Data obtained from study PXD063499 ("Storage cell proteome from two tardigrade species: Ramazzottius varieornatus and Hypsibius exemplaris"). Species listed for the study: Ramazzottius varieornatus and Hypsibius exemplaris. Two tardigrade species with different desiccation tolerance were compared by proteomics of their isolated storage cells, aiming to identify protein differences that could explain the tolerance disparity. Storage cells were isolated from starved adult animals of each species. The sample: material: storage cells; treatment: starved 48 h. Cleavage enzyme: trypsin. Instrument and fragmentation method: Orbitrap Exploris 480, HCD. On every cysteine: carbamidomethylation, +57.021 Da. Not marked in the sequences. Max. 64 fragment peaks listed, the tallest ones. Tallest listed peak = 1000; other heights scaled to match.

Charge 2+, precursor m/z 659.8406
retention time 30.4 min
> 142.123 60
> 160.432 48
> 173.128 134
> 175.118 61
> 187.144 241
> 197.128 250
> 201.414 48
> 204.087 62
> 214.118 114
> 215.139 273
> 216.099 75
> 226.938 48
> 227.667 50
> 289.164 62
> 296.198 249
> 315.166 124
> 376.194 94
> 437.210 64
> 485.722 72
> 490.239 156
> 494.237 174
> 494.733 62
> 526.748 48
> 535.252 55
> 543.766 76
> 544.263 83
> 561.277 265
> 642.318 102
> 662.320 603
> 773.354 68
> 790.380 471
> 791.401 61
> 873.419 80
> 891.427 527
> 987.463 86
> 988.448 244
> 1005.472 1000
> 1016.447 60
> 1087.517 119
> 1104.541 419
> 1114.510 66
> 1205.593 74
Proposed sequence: LTVNTQTANSNR (confidence 99%)
PTMs: none
Formula: C52H91N19O21
Theoretical neutral mass: 1317.6637 Da
Mass error: +2.2 ppm
From protein: Chitin-binding type-2 domain-containing protein (RvY_01119-1, A0A1D1UG29)
Position in protein: 208-219
Species: Ramazzottius varieornatus
Measured neutral mass: 1317.667 Da
Residues the ladder does not order: none
What each peak is: 1005.472 y9 | 662.320 y6 | 891.427 y8 | 790.380 y7 | 1104.541 y10 | 215.139 b2 | 561.277 y5 | 197.128 b2-H2O | 296.198 b3-H2O | 988.448 y9-NH3 | 187.144 a2 | 494.237 y9-H2O++ | 490.239 y4 | 315.166 internal-TVN | 1087.517 y10-NH3 | 214.118 internal-VN | 376.194 y3 | 987.463 y9-H2O | 544.263 y10-NH3++ | 873.419 y8-H2O | 543.766 y10-H2O++ | 216.099 internal-NT | 1205.593 y11 | 773.354 y7-NH3 | 437.210 y8-H2O++ | 494.733 y9-NH3++ | 289.164 y2 | 175.118 y1